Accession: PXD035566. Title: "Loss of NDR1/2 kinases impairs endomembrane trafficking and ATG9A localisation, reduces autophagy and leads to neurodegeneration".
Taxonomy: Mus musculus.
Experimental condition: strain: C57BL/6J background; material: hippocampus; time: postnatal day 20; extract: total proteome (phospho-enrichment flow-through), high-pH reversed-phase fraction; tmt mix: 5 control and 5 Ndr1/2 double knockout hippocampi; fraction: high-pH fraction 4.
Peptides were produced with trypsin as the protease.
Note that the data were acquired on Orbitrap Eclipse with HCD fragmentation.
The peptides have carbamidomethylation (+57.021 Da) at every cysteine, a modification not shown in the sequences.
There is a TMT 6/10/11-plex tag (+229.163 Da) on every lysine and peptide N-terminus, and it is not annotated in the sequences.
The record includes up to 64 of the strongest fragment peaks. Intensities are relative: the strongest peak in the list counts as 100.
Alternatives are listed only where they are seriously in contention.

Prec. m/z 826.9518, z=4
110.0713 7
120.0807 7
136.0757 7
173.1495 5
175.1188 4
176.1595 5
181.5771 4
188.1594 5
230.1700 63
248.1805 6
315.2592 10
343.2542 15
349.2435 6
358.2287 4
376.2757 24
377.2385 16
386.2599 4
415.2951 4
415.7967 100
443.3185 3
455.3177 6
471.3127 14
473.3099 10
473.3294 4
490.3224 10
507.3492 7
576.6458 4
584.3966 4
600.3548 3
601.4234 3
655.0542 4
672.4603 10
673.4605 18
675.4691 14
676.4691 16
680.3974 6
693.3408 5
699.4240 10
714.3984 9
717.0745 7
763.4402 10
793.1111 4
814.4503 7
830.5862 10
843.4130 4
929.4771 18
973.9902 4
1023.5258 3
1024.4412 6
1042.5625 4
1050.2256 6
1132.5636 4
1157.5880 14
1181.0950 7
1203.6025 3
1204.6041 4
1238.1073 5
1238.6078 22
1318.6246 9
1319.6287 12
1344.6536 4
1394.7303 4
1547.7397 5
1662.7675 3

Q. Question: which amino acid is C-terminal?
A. The residue is lysine (K).

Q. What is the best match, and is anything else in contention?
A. LQLDDDIDGEARDLFVTVDDPKK
Probability: 98%

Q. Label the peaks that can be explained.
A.
- 415.80: y3(2+)
- 230.17: cleaved tag
- 376.28: y1
- 929.48: b6
- 343.25: b1
- 471.31: b2
- 1157.59: b8
- 830.59: y3
- 315.26: a1
- 699.42: b4
- 473.31: y4(2+)
- 814.45: b5
- 120.08: F immonium
- 455.32: internal-PK
- 1238.11: b20(2+)
- 584.40: b3
- 843.41: b13(2+)
- 1042.56: b7
- 443.32: a2